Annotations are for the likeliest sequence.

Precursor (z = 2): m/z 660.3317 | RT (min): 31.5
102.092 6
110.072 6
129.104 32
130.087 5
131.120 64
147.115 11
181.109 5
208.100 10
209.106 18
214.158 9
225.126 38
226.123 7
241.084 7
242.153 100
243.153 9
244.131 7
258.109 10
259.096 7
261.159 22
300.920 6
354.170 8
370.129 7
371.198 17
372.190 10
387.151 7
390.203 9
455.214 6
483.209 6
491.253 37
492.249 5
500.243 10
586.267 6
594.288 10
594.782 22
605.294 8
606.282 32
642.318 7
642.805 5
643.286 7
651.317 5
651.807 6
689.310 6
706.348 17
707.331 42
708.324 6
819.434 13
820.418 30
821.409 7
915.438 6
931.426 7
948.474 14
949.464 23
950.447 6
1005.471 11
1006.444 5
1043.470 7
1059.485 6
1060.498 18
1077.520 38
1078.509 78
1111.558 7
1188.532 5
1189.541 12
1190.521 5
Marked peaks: 129.104: y1-H2O | 130.087: y1-NH3 | 147.115: y1 | 214.158: a2 | 225.126: b2-NH3 | 241.084: int. EE-H2O | 242.153: b2 | 244.131: y2-NH3 | 259.096: int. EE | 261.159: y2 | 354.170: y6^2 | 371.198: b3 | 372.190: y3-H2O | 390.203: y3 | 483.209: b4-NH3 | 491.253: y4 | 500.243: b4 | 594.782: y10-H2O^2 | 606.282: y5 | 651.317: p-H2O^2 | 651.807: p-NH3^2 | 707.331: y6 | 820.418: y7 | 949.464: y8 | 1060.498: y9-H2O | 1078.509: y9 | 1189.541: y10-NH3
Top hit: LQEELTN(deam)TENK
Conf.: near certain
PTMs: deamidation on N7 | Chemical formula: C54H90N14O24 | Bond coverage: 9 of 10 | Observed mass: 1318.649 Da | Order taken from the database: L1-Q2

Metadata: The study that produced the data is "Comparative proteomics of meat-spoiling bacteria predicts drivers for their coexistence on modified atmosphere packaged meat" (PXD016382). Conditions of this sample: material: bacterial cells; medium: meat simulation medium; time: exponential growth phase. Protease used: trypsin. The fragmentation method was HCD, and the measurements were made on Q Exactive HF-X.